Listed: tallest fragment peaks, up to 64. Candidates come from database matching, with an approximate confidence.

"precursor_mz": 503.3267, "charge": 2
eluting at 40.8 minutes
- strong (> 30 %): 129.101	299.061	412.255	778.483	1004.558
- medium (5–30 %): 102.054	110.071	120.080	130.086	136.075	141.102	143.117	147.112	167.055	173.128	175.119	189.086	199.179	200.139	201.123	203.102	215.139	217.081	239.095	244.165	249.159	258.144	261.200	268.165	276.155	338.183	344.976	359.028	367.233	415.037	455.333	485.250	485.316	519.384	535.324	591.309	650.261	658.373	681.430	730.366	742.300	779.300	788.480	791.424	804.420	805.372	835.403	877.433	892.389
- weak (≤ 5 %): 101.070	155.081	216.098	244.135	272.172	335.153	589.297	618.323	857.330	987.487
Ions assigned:
| m/z | ion |
|---|---|
| 147.112 | y1 |
| 244.165 | y2 |
| 412.255 | y4 |
| 681.430 | y7 |
| 778.483 | y8 |
| 129.101 | y1-H2O |
| 130.086 | y1-NH3 |
| 268.165 | int PGL |
| 367.233 | int PGLV |
| 535.324 | int PGLVPA |
Sequences that fit:
  VKPGLVPAPK: 99%
Backbone bonds with an ion: 5 of 9
Protein match: Uncharacterized protein (g.541, A0A1B6G2A7)
Protein positions: 21-30
Stretches of unproven order: V1-K2, G4-V6, P7-A8

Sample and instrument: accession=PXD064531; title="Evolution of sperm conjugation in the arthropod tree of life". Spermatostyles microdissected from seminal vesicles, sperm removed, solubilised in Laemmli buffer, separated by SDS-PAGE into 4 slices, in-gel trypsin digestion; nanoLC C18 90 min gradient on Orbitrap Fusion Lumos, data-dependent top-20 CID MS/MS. Sample conditions: organism: Cuerna striata; material: spermatostyles (pooled from several males); extract: SDS-PAGE gel slice, in-gel tryptic digest; fraction: gel slice 4. Cleaved with trypsin. Measurements were performed with Orbitrap Fusion Lumos as the instrument.